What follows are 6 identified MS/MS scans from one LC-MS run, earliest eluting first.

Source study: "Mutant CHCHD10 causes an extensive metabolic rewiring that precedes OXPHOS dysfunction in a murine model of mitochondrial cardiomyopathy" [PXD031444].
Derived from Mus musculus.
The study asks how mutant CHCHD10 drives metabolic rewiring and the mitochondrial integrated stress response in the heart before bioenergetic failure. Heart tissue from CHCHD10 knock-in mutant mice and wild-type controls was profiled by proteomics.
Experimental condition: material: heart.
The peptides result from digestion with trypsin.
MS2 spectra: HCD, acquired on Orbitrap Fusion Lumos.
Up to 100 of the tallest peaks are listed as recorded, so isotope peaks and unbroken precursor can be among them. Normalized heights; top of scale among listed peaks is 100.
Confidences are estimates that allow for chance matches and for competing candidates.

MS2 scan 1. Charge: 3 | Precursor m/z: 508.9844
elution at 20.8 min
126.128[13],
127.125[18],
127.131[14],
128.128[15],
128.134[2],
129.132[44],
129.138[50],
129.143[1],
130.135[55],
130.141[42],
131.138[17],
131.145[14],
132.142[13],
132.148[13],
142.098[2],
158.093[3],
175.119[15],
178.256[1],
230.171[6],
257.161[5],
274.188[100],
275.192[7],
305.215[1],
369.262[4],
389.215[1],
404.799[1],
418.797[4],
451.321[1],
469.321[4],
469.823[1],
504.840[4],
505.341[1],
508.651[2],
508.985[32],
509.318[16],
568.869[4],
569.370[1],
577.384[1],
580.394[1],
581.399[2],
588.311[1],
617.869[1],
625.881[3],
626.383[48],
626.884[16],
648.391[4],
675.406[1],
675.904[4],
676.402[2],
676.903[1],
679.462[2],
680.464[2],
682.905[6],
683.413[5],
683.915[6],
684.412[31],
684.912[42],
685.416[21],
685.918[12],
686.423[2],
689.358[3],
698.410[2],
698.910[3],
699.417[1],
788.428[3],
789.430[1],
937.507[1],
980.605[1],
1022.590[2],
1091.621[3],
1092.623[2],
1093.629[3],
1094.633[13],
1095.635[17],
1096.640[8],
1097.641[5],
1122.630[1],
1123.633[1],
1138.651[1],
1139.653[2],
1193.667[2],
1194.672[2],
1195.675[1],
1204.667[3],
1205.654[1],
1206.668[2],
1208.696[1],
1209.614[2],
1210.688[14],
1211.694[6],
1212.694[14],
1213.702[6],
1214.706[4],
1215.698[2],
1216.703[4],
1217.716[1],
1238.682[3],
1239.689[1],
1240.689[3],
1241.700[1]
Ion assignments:
ion	m/z
reporter ion	126.128
reporter ion	127.125
reporter ion	127.131
reporter ion	128.128
reporter ion	128.134
reporter ion	129.132
reporter ion	129.138
reporter ion	129.143
reporter ion	130.135
reporter ion	130.141
reporter ion	131.138
reporter ion	131.145
reporter ion	132.142
reporter ion	132.148
y1-NH3	158.093
y1	175.119
y2-NH3	257.161
y2	274.188
y2 isotope	275.192
intact tag	305.215
b1^2	369.262
y3	389.215
b2^2	418.797
b3^2	469.321
b3^2 isotope	469.823
b4^2	504.840
b4^2 isotope	505.341
parent^3	508.985
parent^3 isotope	509.318
b5^2	568.869
b5^2 isotope	569.370
y5	588.311
b6-NH3^2	617.869
b6^2	626.383
b6^2 isotope	626.884
y6	689.358
y7	788.428
y7 isotope	789.430
Best candidate: [TMTpro]-K[TMTpro]VTAQDVR
Match probability: 99%
Precursor mass error: +2.2 ppm
Explained intensity: 66%
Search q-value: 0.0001
Protein match: Moesin (Msn, P26041)
Measured neutral mass: 1523.931 Da

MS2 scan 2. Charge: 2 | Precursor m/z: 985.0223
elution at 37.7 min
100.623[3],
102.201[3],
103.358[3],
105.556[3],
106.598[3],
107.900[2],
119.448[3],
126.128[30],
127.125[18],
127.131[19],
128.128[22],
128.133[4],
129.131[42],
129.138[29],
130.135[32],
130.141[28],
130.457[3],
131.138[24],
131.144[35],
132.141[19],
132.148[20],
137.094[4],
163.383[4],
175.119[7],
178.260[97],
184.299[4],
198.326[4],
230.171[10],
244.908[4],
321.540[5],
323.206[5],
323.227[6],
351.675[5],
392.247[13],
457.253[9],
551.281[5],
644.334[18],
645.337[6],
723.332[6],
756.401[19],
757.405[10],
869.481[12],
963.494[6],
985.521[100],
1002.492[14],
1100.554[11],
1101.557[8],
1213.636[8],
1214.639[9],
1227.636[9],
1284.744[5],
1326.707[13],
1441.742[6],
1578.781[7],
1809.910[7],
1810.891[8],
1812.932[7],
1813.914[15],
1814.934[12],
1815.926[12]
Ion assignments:
ion	m/z
reporter ion	126.128
reporter ion	127.125
reporter ion	127.131
reporter ion	128.128
reporter ion	128.133
reporter ion	129.131
reporter ion	129.138
reporter ion	130.135
reporter ion	130.141
reporter ion	131.138
reporter ion	131.144
reporter ion	132.141
reporter ion	132.148
y1	175.119
b1	392.247
y4	457.253
b3	644.334
b3 isotope	645.337
y7	756.401
y7 isotope	757.405
y8	869.481
b7	1100.554
b7 isotope	1101.557
b8	1213.636
b8 isotope	1214.639
Best candidate: [TMTpro]-SHDVEEVLPTTPANR
Match probability: 90%
Precursor mass error: +3.2 ppm
Explained intensity: 53%
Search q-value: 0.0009
Protein match: Alpha-sarcoglycan (Sgca, P82350)
Measured neutral mass: 1968.030 Da

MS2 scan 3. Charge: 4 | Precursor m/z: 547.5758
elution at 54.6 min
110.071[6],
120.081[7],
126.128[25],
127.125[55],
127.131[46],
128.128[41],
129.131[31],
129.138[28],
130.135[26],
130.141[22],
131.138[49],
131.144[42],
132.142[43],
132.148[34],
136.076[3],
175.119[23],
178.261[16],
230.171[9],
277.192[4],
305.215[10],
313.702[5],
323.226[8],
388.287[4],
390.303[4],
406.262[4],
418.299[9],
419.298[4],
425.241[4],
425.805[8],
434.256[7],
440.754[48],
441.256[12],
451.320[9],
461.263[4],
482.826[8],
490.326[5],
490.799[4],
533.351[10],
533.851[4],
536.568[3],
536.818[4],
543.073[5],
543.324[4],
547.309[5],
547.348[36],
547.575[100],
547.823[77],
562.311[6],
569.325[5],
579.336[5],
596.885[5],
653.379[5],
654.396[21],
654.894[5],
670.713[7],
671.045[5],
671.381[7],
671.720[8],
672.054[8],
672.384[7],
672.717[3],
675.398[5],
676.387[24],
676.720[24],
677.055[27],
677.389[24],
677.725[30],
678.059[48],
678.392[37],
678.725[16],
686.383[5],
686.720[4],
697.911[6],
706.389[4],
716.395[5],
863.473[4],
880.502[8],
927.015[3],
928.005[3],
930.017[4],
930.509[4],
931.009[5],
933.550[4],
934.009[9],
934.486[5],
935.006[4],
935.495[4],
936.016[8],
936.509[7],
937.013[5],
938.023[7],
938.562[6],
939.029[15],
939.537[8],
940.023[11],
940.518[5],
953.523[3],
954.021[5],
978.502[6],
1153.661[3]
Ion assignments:
ion	m/z
imm F	120.081
reporter ion	126.128
reporter ion	127.125
reporter ion	127.131
reporter ion	128.128
reporter ion	129.131
reporter ion	129.138
reporter ion	130.135
reporter ion	130.141
reporter ion	131.138
reporter ion	131.144
reporter ion	132.142
reporter ion	132.148
y1	175.119
intact tag	305.215
a1	390.303
b1	418.299
b1 isotope	419.298
b2^2	425.805
y7^2	440.754
y7^2 isotope	441.256
y3-NH3	461.263
b3^2	482.826
parent-H2O^4	543.073
parent-NH3^4	543.324
parent^4	547.575
parent^4 isotope	547.823
y4-NH3	562.311
y4	579.336
b5^2	596.885
b6^2	654.396
b6^2 isotope	654.894
y5-NH3	675.398
b7^2	697.911
y7-NH3	863.473
y7	880.502
y8-NH3	978.502
Best candidate: [TMTpro]-IK[TMTpro]NEVDSTLTFRR
Match probability: 99%
Precursor mass error: +3.3 ppm
Explained intensity: 59%
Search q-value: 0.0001
Protein match: Succinate dehydrogenase [ubiquinone] iron-sulfur subunit, mitochondrial (Sdhb, Q9CQA3)
Measured neutral mass: 2186.274 Da

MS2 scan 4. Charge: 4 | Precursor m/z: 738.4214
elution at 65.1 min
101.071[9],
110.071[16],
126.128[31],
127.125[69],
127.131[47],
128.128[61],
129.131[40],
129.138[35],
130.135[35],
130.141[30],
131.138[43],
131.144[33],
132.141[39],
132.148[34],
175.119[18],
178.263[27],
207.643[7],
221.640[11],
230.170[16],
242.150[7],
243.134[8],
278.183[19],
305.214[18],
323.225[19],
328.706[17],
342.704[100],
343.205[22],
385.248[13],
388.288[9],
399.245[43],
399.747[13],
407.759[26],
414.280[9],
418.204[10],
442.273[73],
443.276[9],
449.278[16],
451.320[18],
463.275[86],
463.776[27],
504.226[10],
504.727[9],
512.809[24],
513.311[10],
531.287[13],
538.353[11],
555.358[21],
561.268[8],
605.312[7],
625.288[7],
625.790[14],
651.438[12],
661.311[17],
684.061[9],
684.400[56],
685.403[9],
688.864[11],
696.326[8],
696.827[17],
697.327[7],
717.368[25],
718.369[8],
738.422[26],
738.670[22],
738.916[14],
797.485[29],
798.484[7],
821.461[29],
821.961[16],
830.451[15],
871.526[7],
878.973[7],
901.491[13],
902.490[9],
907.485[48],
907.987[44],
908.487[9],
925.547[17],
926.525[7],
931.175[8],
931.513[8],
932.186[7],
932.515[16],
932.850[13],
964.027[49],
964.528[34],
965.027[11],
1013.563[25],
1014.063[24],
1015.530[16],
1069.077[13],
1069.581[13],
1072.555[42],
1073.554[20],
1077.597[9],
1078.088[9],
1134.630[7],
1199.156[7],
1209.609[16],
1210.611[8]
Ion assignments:
ion	m/z
imm Q	101.071
imm H	110.071
reporter ion	126.128
reporter ion	127.125
reporter ion	127.131
reporter ion	128.128
reporter ion	129.131
reporter ion	129.138
reporter ion	130.135
reporter ion	130.141
reporter ion	131.138
reporter ion	131.144
reporter ion	132.141
reporter ion	132.148
y1	175.119
b1^2	221.640
int. IQ	242.150
int. IE	243.134
b2^2	278.183
intact tag	305.214
b3^2	342.704
b3^2 isotope	343.205
b4^2	399.245
b4^2 isotope	399.747
a1	414.280
y3	418.204
b1	442.273
b1 isotope	443.276
b5^2	463.275
b5^2 isotope	463.776
b6^2	512.809
b6^2 isotope	513.311
y4	531.287
b2	555.358
y10^2	605.312
b13^3	684.061
b3	684.400
b3 isotope	685.403
y5	717.368
y5 isotope	718.369
parent^4	738.422
parent^4 isotope	738.670
parent^4 2nd isotope	738.916
b4	797.485
b4 isotope	798.484
y11^2	821.461
y11^2 isotope	821.961
y6	830.451
b10^2	871.526
y12^2	878.973
y7	901.491
y7 isotope	902.490
y13^2	907.485
y13^2 isotope	907.987
y13^2 2nd isotope	908.487
b5	925.547
y14^2	964.027
y14^2 isotope	964.528
y14^2 2nd isotope	965.027
y15^2	1013.563
y15^2 isotope	1014.063
y8	1015.530
y16-NH3^2	1069.077
y16-NH3^2 isotope	1069.581
y9	1072.555
y9 isotope	1073.554
y16^2	1077.597
y10	1209.609
y10 isotope	1210.611
Best candidate: [TMTpro]-HIEIQVLGDK[TMTpro]HGNALWLNER
Match probability: 99%
Precursor mass error: +4.4 ppm
Explained intensity: 82%
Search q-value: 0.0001
Protein match: Propionyl-CoA carboxylase alpha chain, mitochondrial (Pcca, Q91ZA3)
Measured neutral mass: 2949.656 Da

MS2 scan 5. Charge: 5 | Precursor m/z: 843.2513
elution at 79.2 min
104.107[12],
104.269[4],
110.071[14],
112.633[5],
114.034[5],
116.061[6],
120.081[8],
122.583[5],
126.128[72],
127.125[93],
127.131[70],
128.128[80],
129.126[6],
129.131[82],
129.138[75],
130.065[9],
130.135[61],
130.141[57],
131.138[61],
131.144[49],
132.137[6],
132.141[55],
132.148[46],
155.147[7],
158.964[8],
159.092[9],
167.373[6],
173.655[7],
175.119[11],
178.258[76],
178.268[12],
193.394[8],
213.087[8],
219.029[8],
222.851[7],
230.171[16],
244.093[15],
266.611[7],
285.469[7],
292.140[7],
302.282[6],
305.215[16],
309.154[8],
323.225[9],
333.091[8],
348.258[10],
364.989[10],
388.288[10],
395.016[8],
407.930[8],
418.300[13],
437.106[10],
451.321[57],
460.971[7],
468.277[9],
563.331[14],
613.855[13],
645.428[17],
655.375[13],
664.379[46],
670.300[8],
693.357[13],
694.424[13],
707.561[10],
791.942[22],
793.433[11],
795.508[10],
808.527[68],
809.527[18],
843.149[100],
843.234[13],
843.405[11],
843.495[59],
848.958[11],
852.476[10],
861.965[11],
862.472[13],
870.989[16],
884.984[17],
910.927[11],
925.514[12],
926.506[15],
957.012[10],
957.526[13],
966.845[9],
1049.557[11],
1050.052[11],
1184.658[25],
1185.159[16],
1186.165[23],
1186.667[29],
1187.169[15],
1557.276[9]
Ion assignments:
ion	m/z
imm H	110.071
imm F	120.081
reporter ion	126.128
reporter ion	127.125
reporter ion	127.131
reporter ion	128.128
reporter ion	129.126
reporter ion	129.131
reporter ion	129.138
reporter ion	130.135
reporter ion	130.141
reporter ion	131.138
reporter ion	131.144
reporter ion	132.137
reporter ion	132.141
reporter ion	132.148
imm W	159.092
int. PGH	292.140
intact tag	305.215
b1	418.300
y1	451.321
b4^2	563.331
b5^2	613.855
b6-H2O^2	655.375
b6^2	664.379
b3	693.357
b9^2	791.942
y12^2	793.433
y4	808.527
y4 isotope	809.527
y13-NH3^2	848.958
b10^2	884.984
b11-H2O^2	926.506
b13^2	1049.557
b13^2 isotope	1050.052
b22^2	1557.276
Best candidate: [TMTpro]-LC[Carbamidomethyl]DK[TMTpro]TTPTGWTLDQC[Carbamidomethyl]IQTGVDNPGHPFIK[TMTpro]
Match probability: 90%
Precursor mass error: +5.6 ppm
Explained intensity: 60%
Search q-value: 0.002
Protein match: Creatine kinase U-type, mitochondrial (Ckmt1, P30275)
Measured neutral mass: 4211.220 Da

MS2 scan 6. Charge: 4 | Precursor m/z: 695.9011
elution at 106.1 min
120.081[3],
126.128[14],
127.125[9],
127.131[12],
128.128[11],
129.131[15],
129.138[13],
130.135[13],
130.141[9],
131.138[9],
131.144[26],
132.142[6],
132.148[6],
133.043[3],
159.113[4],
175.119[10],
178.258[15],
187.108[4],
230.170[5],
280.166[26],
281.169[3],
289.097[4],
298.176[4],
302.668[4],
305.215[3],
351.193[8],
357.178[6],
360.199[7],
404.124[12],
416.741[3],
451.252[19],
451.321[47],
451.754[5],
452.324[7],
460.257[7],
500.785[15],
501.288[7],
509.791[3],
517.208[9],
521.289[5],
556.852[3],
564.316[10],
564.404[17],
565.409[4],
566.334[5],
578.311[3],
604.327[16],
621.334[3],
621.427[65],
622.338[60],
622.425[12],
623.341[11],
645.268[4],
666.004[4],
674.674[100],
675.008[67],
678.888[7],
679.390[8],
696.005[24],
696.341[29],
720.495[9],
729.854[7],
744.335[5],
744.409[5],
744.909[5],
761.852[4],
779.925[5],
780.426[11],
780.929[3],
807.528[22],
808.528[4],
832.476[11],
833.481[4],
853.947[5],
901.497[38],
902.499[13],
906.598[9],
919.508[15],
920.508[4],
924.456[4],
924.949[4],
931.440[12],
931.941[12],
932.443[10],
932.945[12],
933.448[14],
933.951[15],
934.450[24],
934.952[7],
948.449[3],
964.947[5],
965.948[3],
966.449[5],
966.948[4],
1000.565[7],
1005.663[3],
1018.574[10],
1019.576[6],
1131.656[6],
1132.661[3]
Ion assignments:
ion	m/z
reporter ion	126.128
reporter ion	127.125
reporter ion	127.131
reporter ion	128.128
reporter ion	129.131
reporter ion	129.138
reporter ion	130.135
reporter ion	130.141
reporter ion	131.138
reporter ion	131.144
reporter ion	132.142
reporter ion	132.148
imm C(cam)	133.043
int. SV-CO	159.113
int. SV	187.108
int. PLS-H2O	280.166
int. PLS-H2O isotope	281.169
int. C[Carbamidomethyl]GA	289.097
int. PLS	298.176
intact tag	305.215
int. DIQ	357.178
int. C[Carbamidomethyl]GAD	404.124
y1	451.321
y1 isotope	452.324
b2	521.289
y2	564.404
y2 isotope	565.409
b3-H2O	604.327
y3	621.427
b3	622.338
y3 isotope	622.425
b3 isotope	623.341
y4	720.495
y5	807.528
y5 isotope	808.528
b5	832.476
b5 isotope	833.481
b6-H2O	901.497
b6-H2O isotope	902.499
y6	906.598
b6	919.508
b6 isotope	920.508
b7-H2O	1000.565
y7	1005.663
b7	1018.574
b7 isotope	1019.576
b8	1131.656
b8 isotope	1132.661
Best candidate: [TMTpro]-DTTPLSVLC[Carbamidomethyl]GADIQVVSVGIK[TMTpro]
Match probability: 99%
Precursor mass error: +3.7 ppm
Explained intensity: 52%
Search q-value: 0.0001
Protein match: Collagen alpha-1(VI) chain (Col6a1, Q04857)
Measured neutral mass: 2779.575 Da